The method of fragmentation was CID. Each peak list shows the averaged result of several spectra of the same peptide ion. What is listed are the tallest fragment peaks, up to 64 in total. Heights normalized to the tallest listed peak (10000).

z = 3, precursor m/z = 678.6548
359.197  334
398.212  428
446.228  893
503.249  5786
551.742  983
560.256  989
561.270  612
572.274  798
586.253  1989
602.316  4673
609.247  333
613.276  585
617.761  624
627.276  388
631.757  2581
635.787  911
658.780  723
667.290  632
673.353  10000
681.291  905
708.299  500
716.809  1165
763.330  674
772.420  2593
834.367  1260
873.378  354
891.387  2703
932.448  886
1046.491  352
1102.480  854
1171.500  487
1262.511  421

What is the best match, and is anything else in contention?
LFHYSDAGPNC(+57.02)VAVGSSPR
ID confidence: confident, 99%

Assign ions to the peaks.
359.197 is y3, 446.228 is y4, 503.249 is y5, 602.316 is y6, 673.353 is y7, 772.420 is y8, 932.448 is y9, 1046.491 is y10, 572.274 is y11(2+), 398.212 is b3, 561.270 is b4, 763.330 is b6, 834.367 is b7, 891.387 is b8, 1102.480 is b10, 551.742 is b10(2+), 1262.511 is b11, 631.757 is b11(2+), 681.291 is b12(2+), 716.809 is b13(2+), 873.378 is b8-H2O, 708.299 is b13-NH3(2+)

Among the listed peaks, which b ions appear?
b3, b4, b6, b7, b8, b10, b11, b12 and b13.

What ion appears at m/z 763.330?
m/z 763.330 corresponds to b6, i.e. the first 6 residues (LFHYSD), charge 1+.

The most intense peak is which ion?
At m/z 673.353 the ion is y7, which denotes the last 7 residues (AVGSSPR), charge 1+.